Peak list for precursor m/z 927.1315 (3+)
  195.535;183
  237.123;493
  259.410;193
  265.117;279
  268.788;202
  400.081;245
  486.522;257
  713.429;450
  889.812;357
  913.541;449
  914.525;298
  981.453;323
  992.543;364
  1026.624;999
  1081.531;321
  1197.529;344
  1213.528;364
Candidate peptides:
- TYLYAMDLLDYNNYLSIENPIIK, probability 60%
Ion assignments:
  195.535;183 "unassigned"
  237.123;493 "a2"
  259.410;193 "unassigned"
  265.117;279 "b2"
  268.788;202 "unassigned"
  400.081;245 "unassigned"
  486.522;257 "unassigned"
  713.429;450 "y6"
  889.812;357 "unassigned"
  913.541;449 "y8"
  914.525;298 "unassigned"
  981.453;323 "unassigned"
  992.543;364 "unassigned"
  1026.624;999 "y9"
  1081.531;321 "unassigned"
  1197.529;344 "unassigned"
  1213.528;364 "unassigned"

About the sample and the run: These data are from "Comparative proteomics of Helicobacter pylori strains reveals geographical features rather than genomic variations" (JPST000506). Sample details: organism: Helicobacter pylori. Digestion: trypsin.